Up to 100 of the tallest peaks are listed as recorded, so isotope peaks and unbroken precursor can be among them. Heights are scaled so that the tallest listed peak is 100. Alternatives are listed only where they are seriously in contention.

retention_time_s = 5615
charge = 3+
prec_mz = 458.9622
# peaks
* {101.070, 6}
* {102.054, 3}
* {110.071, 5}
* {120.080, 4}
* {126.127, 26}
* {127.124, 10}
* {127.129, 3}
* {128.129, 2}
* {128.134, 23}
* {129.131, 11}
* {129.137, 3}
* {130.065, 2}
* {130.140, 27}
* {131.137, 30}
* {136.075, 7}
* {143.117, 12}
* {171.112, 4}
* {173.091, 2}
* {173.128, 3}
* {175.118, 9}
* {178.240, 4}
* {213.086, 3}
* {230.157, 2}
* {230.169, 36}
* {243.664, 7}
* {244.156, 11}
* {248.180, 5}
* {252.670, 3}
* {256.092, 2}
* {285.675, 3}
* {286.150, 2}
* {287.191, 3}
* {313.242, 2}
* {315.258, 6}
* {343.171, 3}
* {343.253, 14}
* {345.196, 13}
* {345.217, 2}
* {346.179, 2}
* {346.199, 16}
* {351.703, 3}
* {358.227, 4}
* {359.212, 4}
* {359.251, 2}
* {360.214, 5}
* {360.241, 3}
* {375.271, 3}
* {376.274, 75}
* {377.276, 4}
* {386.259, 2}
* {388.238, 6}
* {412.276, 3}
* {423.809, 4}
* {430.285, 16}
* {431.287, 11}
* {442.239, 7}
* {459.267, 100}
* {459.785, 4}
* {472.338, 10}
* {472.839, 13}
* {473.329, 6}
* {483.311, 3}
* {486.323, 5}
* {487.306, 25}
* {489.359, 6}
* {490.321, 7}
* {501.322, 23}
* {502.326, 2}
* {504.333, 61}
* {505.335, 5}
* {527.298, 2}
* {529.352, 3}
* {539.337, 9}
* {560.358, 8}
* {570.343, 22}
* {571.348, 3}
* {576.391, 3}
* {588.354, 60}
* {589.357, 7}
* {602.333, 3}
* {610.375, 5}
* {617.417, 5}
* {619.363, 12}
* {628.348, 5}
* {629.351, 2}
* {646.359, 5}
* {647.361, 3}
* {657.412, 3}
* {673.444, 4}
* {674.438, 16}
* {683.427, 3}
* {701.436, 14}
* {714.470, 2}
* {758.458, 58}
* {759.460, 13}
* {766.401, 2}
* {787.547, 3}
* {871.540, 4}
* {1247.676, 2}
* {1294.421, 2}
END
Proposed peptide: (+229.16)-ISASLGLQK(+229.16)
P(correct): 99%
Mods: a TMT 6/10/11-plex tag on the N-terminus and a TMT 6/10/11-plex tag on K9 | Chemical formula: C56[13C]8H113N13[15N]2O17 | Matched intensity: 65% | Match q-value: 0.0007 | Precursor neutral mass: 1373.865 Da | Residues the ladder does not order: none
Assigned peaks: 101.070: immonium Q; 126.127: tag reporter; 127.124: tag reporter; 127.129: tag reporter; 128.129: tag reporter; 128.134: tag reporter; 129.131: tag reporter; 129.137: tag reporter; 130.140: tag reporter; 131.137: tag reporter; 143.117: LG-CO internal; 171.112: LG internal; 230.169: tag ion; 244.156: y2-NH3^2; 252.670: y2^2; 315.258: a1; 343.253: b1; 359.251: y1-NH3; 376.274: y1; 377.276: y1+i; 412.276: b2-H2O; 430.285: b2; 473.329: a3; 483.311: b3-H2O; 486.323: y2-H2O; 487.306: y2-NH3; 501.322: b3; 502.326: b3+i; 504.333: y2; 505.335: y2+i; 560.358: a4; 570.343: b4-H2O; 571.348: b4-H2O+i; 588.354: b4; 589.357: b4+i; 617.417: y3; 657.412: y4-NH3; 673.444: a5; 674.438: y4; 683.427: b5-H2O; 701.436: b5; 758.458: b6; 759.460: b6+i; 871.540: b7

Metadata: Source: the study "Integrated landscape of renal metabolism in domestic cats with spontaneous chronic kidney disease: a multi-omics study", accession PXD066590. The sample under study is from Felis catus. Sample details: material: kidney cortex. Peptides were produced with trypsin as the protease. Data acquired on Orbitrap Fusion Lumos.